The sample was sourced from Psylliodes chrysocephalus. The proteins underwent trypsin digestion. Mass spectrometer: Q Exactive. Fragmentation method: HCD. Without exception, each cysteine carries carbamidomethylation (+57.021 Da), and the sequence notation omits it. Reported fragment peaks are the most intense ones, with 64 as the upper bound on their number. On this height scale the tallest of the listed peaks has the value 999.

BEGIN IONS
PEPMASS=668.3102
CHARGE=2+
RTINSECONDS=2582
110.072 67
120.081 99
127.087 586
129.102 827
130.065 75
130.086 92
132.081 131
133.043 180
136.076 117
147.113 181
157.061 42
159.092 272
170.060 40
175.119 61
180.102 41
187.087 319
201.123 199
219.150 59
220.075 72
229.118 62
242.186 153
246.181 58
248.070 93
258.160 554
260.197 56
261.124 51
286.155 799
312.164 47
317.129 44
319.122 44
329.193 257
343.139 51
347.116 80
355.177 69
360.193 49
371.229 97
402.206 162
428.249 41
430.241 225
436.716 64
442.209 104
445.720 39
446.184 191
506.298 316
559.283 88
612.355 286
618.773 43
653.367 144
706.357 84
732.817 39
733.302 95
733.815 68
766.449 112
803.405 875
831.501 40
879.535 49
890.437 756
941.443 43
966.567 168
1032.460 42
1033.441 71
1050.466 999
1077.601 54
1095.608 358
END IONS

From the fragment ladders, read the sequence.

The precursor sits at m/z 668.3102 with charge 2+, so the neutral mass is 1334.606 Da.

The y ions, taken from the C-terminus, build up from water plus a proton (19.018):
y1 175.119: +156.101 = R
y3 329.193: +154.074 = perhaps G + P (order unknown)
y4 430.241: +101.048 = T
y5 559.283: +129.042 = E
y6 706.357: +147.074 = F
y7 803.405: +97.048 = P
y8 890.437: +87.032 = S
y9 1050.466: +160.029 = C(+57.02)
Gap from the last y ion to MH+: 285.15 = perhaps E + R, or V + W (order unknown)

Stepping through the b ions from the N-terminus, beginning from a proton (1.007):
b2 286.155: +285.148 = perhaps E + R, or V + W (order unknown)
b3 446.184: +160.029 = C(+57.02)

Putting the steps together: [gap 285.148]CSPFET[gap 154.074]R. This is not a full sequence.

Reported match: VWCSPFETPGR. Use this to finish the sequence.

VW weighs 285.148, for the gap of 285.148.
PG weighs 154.074, for the gap of 154.074.
Peptide mass: 1334.608 Da (calculated).

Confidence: 99%
Interpreted peaks: 175.119 is y1 +R | 329.193 is y3 +PG | 430.241 is y4 +T | 559.283 is y5 +E | 706.357 is y6 +F | 803.405 is y7 +P | 402.206 is y7^2+ | 890.437 is y8 +S | 445.720 is y8^2+ | 1050.466 is y9 +C | 618.773 is y10^2+ +W | 286.155 is b2 +VW | 446.184 is b3 +C | 312.164 is y3-NH3 | 436.716 is y8-H2O^2+ | 1032.460 is y9-H2O | 1033.441 is y9-NH3 | 258.160 is a2 | 220.075 is CS-CO internal | 248.070 is CS internal | 319.122 is WC-CO internal | 347.116 is WC internal | 120.081 is imm(F) | 133.043 is imm(C(cam)) | 159.092 is imm(W)
Apparently also in the isolation window: IKESLIFPYVK, 2+, precursor 668.90. Ions: 147.113 is y1 | 242.186 is b2 | 246.181 is y2 | 371.229 is b3 | 506.298 is y4 | 653.367 is y5 | 766.449 is y6 | 831.501 is b7 | 879.535 is y7 | 966.567 is y8 | 1095.608 is y9